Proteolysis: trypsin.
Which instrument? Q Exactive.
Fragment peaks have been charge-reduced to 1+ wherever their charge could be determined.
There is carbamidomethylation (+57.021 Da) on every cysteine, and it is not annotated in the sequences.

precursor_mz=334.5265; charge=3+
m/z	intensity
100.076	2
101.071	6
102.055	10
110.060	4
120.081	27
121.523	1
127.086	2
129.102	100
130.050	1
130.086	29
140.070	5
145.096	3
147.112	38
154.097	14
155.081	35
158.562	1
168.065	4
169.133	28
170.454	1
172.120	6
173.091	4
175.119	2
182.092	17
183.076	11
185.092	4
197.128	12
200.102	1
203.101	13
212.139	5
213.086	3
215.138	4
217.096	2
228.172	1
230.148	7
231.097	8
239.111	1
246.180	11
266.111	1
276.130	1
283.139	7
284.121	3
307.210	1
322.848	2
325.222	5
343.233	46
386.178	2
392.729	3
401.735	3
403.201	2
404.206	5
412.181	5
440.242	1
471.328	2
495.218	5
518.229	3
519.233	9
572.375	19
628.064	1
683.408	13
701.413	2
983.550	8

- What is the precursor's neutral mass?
  The value is 1000.558 Da, the product of (m/z − 1.00728) and 3.

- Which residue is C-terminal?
  K = lysine.

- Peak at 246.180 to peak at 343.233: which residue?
  Gap 97.053: proline (P), residue mass 97.053.

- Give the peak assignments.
  101.071 a1 | 102.055 E immonium | 129.102 y1-H2O | 130.086 y1-NH3 | 147.112 y1 | 172.120 y3++ | 182.092 b2-H2O | 183.076 b2-NH3 | 200.102 b2 | 228.172 y2-H2O | 246.180 y2 | 283.139 b3-H2O | 284.121 b3-NH3 | 325.222 y3-H2O | 343.233 y3 | 392.729 y7-H2O++ | 401.735 y7++ | 412.181 b4-H2O | 471.328 y4 | 572.375 y5 | 683.408 y6-H2O | 701.413 y6

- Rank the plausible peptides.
  QATETKPVK
Probability correct: 99%

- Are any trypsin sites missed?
  Count: 0.